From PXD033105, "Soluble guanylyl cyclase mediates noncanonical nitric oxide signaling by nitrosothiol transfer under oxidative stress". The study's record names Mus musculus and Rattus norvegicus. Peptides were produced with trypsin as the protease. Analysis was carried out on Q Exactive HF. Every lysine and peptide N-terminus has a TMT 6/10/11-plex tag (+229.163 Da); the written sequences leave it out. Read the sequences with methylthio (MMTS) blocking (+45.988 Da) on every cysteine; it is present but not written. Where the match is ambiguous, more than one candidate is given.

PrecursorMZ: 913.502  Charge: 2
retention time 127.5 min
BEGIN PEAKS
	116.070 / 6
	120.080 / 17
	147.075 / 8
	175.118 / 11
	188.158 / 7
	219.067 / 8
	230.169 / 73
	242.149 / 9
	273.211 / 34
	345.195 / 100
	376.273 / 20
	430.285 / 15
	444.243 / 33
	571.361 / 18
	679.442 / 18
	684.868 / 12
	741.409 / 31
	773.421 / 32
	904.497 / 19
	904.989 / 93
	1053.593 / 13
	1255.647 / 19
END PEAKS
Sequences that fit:
- DIISDTSGEFRK [almost certain]
Mods: only the fixed ones | Monoisotopic mass: 1824.9987 Da | Share of listed intensity explained: 80% | Backbone bonds with an ion: 6 of 11 | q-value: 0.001 | From protein: Annexin A2 (Anxa2, Q07936) | Taxon: Rattus norvegicus | Observed mass: 1824.989 Da | Order not fixed by the main ion series: S4-D5, T6-E9, F10-R11
Peak annotations: 376.273 y1 | 679.442 y3 | 1053.593 y7 | 1255.647 y9 | 684.868 y10^2 | 741.409 y11^2 | 345.195 b1 | 571.361 b3 | 773.421 b5 | 430.285 a2 | 904.497 prec-H2O^2 | 904.989 prec-NH3^2 | 120.080 F immonium | 230.169 intact tag